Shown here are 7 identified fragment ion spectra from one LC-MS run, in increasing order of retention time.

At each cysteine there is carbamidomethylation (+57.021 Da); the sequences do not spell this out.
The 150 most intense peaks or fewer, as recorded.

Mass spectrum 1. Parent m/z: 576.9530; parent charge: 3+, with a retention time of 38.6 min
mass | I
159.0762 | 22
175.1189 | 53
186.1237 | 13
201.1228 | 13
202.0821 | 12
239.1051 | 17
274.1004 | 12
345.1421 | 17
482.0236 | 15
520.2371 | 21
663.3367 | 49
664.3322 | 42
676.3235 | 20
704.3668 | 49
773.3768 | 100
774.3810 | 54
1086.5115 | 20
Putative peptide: ASADIGKGQQPGVTEDR
Confidence in the match: 90%
PTMs: none
Molecular formula: C70H117N23O28
Protein's organism: Pseudomonas aeruginosa
Fragment assignments:
- 159.0762: b2+
- 175.1189: y1+
- 186.1237: int. GK
- 201.1228: int. VT
- 274.1004: int. SAD
- 345.1421: b4+
- 520.2371: y4+
- 676.3235: y6+
- 773.3768: y7+
- 774.3810: y7+ M+1
- 1086.5115: y10+

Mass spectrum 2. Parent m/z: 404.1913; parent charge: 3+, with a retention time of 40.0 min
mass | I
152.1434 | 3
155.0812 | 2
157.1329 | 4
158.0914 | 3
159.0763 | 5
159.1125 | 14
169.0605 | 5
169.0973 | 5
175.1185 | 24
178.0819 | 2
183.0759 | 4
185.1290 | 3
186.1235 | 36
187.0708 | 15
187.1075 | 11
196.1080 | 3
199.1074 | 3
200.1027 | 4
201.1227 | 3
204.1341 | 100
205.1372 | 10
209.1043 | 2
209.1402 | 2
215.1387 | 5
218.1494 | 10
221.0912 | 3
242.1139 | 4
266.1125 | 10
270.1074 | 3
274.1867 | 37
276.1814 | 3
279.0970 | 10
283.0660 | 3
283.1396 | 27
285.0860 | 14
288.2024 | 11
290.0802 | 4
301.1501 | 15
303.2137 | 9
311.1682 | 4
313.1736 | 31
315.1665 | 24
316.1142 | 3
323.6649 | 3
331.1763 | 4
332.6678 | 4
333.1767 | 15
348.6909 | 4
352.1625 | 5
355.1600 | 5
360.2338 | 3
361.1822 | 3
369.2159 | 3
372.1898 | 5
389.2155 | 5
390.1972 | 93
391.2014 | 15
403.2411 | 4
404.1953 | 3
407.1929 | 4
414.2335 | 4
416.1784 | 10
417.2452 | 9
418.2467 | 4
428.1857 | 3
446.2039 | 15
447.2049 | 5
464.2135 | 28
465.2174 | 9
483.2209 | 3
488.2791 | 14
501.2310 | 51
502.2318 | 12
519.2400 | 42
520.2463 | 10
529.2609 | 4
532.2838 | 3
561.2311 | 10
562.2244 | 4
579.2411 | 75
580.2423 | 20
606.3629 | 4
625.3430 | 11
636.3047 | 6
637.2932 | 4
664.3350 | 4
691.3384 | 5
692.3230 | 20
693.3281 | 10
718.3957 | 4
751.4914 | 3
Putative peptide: DGKYDLEGEGK
Confidence in the match: 99%
PTMs: none
Molecular formula: C51H79N13O21
Protein's organism: Pseudomonas aeruginosa
Fragment assignments:
- 159.0763: int. EG-CO
- 169.0605: int. EG-H2O
- 186.1235: y2-H2O+
- 187.0708: int. EG
- 187.1075: y2-NH3+
- 204.1341: y2+
- 205.1372: y2+ M+1
- 279.0970: int. YD
- 283.1396: b3-H2O+
- 301.1501: b3+
- 315.1665: y3-H2O+
- 316.1142: int. EGE
- 333.1767: y3+
- 372.1898: y4-H2O+
- 390.1972: y4+
- 391.2014: y4+ M+1
- 407.1929: int. KYD
- 446.2039: b4-H2O+
- 447.2049: b4-H2O+ M+1
- 464.2135: b4+
- 465.2174: b4+ M+1
- 501.2310: y5-H2O+
- 502.2318: y5-H2O+ M+1
- 519.2400: y5+
- 520.2463: y5+ M+1
- 561.2311: b5-H2O+
- 579.2411: b5+
- 580.2423: b5+ M+1
- 692.3230: b6+
- 693.3281: b6+ M+1

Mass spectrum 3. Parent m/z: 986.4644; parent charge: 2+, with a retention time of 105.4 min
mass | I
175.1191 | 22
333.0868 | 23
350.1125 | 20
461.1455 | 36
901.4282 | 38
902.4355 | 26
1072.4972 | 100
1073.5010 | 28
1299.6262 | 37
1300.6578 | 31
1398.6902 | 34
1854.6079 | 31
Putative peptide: CDGQIVNIGNPDNEASIR
Confidence in the match: 90%
PTMs: only the fixed ones
Molecular formula: C79H130N26O31S
Protein's organism: Pseudomonas aeruginosa
Fragment assignments:
- 175.1191: y1+
- 333.0868: b3+
- 461.1455: b4+
- 901.4282: y8+
- 902.4355: y8+ M+1
- 1072.4972: y10+
- 1073.5010: y10+ M+1
- 1299.6262: y12+
- 1398.6902: y13+

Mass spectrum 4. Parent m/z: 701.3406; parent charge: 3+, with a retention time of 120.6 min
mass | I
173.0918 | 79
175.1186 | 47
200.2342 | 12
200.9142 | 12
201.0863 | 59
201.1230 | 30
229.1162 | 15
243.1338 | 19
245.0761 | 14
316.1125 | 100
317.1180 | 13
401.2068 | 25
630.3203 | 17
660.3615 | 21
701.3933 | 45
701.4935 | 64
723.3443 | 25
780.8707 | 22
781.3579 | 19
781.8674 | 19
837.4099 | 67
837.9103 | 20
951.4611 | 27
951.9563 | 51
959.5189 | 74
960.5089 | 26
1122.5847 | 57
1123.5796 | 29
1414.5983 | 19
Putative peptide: AEDILDADHYGLEEVKER
Confidence in the match: 99%
PTMs: none
Molecular formula: C90H140N24O34
Fragment assignments:
- 173.0918: a2+
- 175.1186: y1+
- 201.0863: b2+
- 201.1230: int. DI-CO
- 229.1162: int. DI
- 243.1338: int. LE
- 245.0761: int. ED
- 316.1125: b3+
- 317.1180: b3+ M+1
- 630.3203: y10++
- 660.3615: y5+
- 723.3443: y12++
- 780.8707: y13++
- 837.4099: y14++
- 837.9103: y14++ M+1
- 951.4611: y16++
- 951.9563: y16++ M+1
- 959.5189: y8+
- 1122.5847: y9+
- 1123.5796: y9+ M+1

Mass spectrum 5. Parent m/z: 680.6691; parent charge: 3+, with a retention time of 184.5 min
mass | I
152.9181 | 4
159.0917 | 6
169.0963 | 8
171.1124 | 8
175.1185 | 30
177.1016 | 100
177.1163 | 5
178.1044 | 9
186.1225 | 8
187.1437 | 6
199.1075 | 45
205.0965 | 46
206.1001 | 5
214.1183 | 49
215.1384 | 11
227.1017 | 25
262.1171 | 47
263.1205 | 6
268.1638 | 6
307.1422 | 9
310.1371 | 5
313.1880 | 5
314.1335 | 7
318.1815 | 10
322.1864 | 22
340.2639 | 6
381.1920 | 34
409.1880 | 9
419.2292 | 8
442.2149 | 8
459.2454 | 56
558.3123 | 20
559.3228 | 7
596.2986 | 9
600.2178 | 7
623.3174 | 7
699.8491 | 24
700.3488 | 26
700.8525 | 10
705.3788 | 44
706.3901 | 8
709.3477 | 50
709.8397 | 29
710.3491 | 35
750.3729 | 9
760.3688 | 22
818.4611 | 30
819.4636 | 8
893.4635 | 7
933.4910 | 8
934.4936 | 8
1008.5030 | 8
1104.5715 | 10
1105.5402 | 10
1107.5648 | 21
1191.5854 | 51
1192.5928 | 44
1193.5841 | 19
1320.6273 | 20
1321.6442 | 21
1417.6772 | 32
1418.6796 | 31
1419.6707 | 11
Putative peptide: GFGFITPESGNDLFVHFR
Confidence in the match: 99%
PTMs: none
Molecular formula: C96H134N24O26
Protein's organism: Pseudomonas aeruginosa
Fragment assignments:
- 171.1124: int. TP-CO
- 175.1185: y1+
- 177.1016: a2+
- 178.1044: a2+ M+1
- 187.1437: int. IT-CO
- 199.1075: int. TP
- 205.0965: b2+
- 206.1001: b2+ M+1
- 215.1384: int. IT
- 227.1017: int. PE
- 262.1171: b3+
- 263.1205: b3+ M+1
- 314.1335: int. PES
- 318.1815: int. GFI
- 322.1864: y2+
- 381.1920: a4+
- 409.1880: b4+
- 419.2292: int. GFIT
- 442.2149: y3-NH3+
- 459.2454: y3+
- 558.3123: y4+
- 596.2986: y10++
- 623.3174: b6+
- 705.3788: y5+
- 709.3477: y12++
- 818.4611: y6+
- 819.4636: y6+ M+1
- 933.4910: y7+
- 934.4936: y7+ M+1
- 1191.5854: y10+
- 1192.5928: y10+ M+1
- 1320.6273: y11+
- 1417.6772: y12+
- 1418.6796: y12+ M+1
- 1419.6707: y12+ M+2

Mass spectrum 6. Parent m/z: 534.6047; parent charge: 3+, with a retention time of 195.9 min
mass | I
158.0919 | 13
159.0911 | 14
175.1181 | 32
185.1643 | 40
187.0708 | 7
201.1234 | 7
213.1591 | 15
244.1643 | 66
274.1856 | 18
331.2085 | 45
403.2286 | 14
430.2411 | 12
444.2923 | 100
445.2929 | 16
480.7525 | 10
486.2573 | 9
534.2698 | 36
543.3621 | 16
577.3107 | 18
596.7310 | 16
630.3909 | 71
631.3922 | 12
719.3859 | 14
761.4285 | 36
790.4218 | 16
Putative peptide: QSYLDYAMSVIVGR
Confidence in the match: 90%
PTMs: none
Molecular formula: C71H112N18O22S
Protein's organism: Pseudomonas aeruginosa
Fragment assignments:
- 158.0919: y1-NH3+
- 175.1181: y1+
- 331.2085: y3+
- 444.2923: y4+
- 445.2929: y4+ M+1
- 543.3621: y5+
- 630.3909: y6+
- 631.3922: y6+ M+1
- 761.4285: y7+
Likely also present: LVEGISTLAAAFWPK (3+), giving b2+ 213.1591, y2+ 244.1643, y3+ 430.2411, y4+ 577.3107, y6+ 719.3859, y7+ 790.4218

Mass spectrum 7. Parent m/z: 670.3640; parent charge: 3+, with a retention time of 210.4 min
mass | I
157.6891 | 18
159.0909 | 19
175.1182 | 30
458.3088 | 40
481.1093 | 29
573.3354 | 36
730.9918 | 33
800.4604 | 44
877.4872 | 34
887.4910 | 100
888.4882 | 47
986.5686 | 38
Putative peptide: FNSFVVESLVSGAVDALVR
Confidence in the match: 90%
PTMs: none
Molecular formula: C91H145N23O28
Protein's organism: Pseudomonas aeruginosa
Fragment assignments:
- 175.1182: y1+
- 458.3088: y4+
- 573.3354: y5+
- 800.4604: y8+
- 887.4910: y9+
- 888.4882: y9+ M+1
- 986.5686: y10+

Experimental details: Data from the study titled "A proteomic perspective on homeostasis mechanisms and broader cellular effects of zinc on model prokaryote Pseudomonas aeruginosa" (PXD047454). Sample species: Pseudomonas aeruginosa PAO1. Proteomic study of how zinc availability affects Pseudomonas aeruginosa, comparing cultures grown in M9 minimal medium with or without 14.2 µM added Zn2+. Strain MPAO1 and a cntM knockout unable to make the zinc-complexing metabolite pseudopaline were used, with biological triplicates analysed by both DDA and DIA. Conditions of this sample: material: cells; medium: M9 minimal medium; time: 16 h (mid-log phase). Proteolysis was carried out with trypsin. The instrument used was Q Exactive.